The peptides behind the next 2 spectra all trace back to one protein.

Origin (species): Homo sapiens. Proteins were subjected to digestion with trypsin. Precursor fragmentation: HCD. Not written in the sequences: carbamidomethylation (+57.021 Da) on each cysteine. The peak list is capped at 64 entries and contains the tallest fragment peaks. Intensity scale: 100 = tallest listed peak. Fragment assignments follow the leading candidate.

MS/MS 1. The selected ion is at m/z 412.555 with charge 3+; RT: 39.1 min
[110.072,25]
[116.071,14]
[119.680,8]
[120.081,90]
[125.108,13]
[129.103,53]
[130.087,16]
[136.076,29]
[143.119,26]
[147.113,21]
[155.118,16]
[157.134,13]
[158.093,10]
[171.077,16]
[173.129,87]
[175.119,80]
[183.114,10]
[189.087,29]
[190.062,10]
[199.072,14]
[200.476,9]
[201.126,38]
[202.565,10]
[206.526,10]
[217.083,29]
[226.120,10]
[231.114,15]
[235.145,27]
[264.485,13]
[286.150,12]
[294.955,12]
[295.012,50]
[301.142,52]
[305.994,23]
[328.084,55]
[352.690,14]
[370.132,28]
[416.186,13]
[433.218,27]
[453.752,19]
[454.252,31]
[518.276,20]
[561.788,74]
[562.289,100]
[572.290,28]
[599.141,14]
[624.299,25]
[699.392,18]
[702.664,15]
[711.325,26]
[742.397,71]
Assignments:
562.289	y10++ M+1
120.081	Imm-F
173.129	a2+
175.119	y1+
561.788	y10++
742.397	y7-NH3+
201.126	b2+
572.290	y5-NH3+
433.218	y4+
518.276	y9++
453.752	y8++
416.186	y4-NH3+
158.093	y1-NH3+
183.114	b2-H2O+
Putative IDs:
* LSEFGIRNGSR (prob. 0.99)

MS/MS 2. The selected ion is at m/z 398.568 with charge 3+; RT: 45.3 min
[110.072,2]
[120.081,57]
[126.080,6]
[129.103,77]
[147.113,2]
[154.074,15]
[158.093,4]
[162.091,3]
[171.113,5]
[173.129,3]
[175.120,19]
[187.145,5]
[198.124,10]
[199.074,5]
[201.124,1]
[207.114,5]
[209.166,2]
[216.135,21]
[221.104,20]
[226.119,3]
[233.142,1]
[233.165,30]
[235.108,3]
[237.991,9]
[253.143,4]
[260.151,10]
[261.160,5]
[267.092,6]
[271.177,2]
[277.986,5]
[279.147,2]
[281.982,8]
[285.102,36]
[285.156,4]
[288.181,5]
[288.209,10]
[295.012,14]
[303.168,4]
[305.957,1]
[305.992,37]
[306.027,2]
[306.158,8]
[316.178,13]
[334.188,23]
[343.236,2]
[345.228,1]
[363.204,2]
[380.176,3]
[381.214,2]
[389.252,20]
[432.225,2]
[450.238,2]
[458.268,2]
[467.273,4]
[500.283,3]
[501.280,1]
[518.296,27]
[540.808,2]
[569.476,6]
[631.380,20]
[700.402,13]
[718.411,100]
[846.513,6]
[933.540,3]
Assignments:
718.411	y6+
120.081	Imm-F
233.165	a2+
518.296	y4+
216.135	SK internal
631.380	y5+
389.252	y3+
175.120	y1+
700.402	y6-H2O+
198.124	SK-H2O internal
846.513	y7+
207.114	FS-CO internal
261.160	b2+
467.273	y8++
285.156	SKS-H2O internal
303.168	SKS internal
158.093	y1-NH3+
235.108	FS internal
500.283	y4-H2O+
173.129	SI-CO internal
933.540	y8+
363.204	FSK internal
271.177	y2-NH3+
450.238	FSKS internal
540.808	y9++
201.124	SI internal
Putative IDs:
* LFSKSIETLR (prob. 0.99)

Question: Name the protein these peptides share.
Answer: SUMO-activating enzyme subunit 2 (UBA2, Q9UBT2).

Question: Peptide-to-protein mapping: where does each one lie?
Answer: LFSKSIETLR (321-330), LSEFGIRNGSR (506-516).

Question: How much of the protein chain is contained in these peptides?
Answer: Residues covered: 21; residues in the protein: 640; coverage: 3%.